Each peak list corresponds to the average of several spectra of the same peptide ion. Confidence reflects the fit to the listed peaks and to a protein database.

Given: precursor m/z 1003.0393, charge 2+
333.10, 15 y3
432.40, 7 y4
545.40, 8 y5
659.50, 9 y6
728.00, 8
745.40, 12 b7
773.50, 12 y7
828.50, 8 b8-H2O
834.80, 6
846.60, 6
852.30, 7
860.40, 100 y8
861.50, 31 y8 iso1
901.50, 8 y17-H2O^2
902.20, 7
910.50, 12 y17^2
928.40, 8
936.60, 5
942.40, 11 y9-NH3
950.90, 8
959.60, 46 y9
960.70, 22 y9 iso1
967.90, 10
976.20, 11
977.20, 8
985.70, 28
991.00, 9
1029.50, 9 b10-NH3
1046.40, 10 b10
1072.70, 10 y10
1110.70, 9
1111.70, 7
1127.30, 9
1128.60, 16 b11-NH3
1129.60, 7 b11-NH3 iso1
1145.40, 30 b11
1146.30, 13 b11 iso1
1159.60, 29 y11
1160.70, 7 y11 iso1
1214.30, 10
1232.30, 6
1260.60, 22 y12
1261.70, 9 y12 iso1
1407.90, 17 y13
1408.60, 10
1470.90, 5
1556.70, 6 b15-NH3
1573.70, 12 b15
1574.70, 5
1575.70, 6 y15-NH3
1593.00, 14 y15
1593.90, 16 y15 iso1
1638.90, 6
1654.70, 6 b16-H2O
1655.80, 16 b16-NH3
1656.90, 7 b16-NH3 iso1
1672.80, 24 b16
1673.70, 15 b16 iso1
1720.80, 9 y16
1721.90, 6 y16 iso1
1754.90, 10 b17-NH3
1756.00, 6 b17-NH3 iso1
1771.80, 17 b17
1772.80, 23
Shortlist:
1) NAVQGQFTSLVSNNLVVSK, 99%
Theoretical neutral mass: 2004.0640 Da
Bond coverage: 15 of 18
Protein's organism: Schizosaccharomyces pombe
Stretches of unproven order: N1-A2, G5-Q6, S18-K19

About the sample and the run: The sample analysed here came from Schizosaccharomyces pombe. Fragmentation type: CID. The fragment scans are low resolution (about ±0.5 m/z).